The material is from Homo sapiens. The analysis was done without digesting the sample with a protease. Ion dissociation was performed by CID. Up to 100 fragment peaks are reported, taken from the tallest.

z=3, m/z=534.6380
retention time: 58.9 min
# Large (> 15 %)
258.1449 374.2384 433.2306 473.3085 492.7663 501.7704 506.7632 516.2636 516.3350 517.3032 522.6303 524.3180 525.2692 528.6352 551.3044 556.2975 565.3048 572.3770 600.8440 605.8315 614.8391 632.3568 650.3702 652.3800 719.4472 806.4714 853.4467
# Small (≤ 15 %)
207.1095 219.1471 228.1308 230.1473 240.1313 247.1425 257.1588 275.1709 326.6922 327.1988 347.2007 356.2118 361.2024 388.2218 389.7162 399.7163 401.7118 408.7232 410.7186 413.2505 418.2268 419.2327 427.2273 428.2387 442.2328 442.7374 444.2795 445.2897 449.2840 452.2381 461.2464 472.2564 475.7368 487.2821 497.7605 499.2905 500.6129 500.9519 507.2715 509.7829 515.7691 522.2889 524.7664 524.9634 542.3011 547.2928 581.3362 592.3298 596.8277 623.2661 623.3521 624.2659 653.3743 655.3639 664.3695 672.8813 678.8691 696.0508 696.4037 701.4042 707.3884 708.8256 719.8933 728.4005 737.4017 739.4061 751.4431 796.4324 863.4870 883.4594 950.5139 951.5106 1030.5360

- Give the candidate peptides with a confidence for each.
  [-17.0265]-QVKGKGASGSFVVVQK
Reliability: 99%

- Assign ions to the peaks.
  [(528.6352, "prec-H2O+++"), (473.3085, "y4"), (572.3770, "y5"), (719.4472, "y6"), (614.8391, "b13++"), (632.3568, "y13++"), (374.2384, "y3"), (556.2975, "b12-H2O++"), (605.8315, "b13-H2O++"), (506.7632, "b11-H2O++"), (565.3048, "b12++"), (652.3800, "b7"), (258.1449, "y2-NH3"), (433.2306, "b10-H2O++"), (806.4714, "y7"), (524.3180, "b5"), (275.1709, "y2"), (515.7691, "b11++"), (361.2024, "b8-H2O++"), (728.4005, "b15++"), (863.4870, "y8"), (655.3639, "b14-H2O++"), (664.3695, "b14++"), (883.4594, "b10"), (739.4061, "b8"), (1030.5360, "b11"), (257.1588, "y2-H2O"), (951.5106, "y9 M+1"), (950.5139, "y9"), (696.4037, "y14++"), (796.4324, "b9"), (219.1471, "internal FV-CO"), (719.8933, "b15-NH3++"), (623.3521, "y13-H2O++"), (581.3362, "b6"), (389.7162, "b9-H2O++"), (247.1425, "internal FV"), (326.6922, "b7++"), (442.2328, "b10++")]

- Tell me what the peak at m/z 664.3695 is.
  m/z 664.3695 is due to b14++, that is, the first 14 residues (QVKGKGASGSFVVV), charge 2+.

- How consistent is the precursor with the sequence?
  -0.9 ppm, based on a calculated m/z of 534.6385.

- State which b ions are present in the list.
  b5, b6, b7, b8, b9, b10, b11, b12, b13, b14 and b15.

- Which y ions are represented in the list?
  y2, y3, y4, y5, y6, y7, y8, y9, y13 and y14.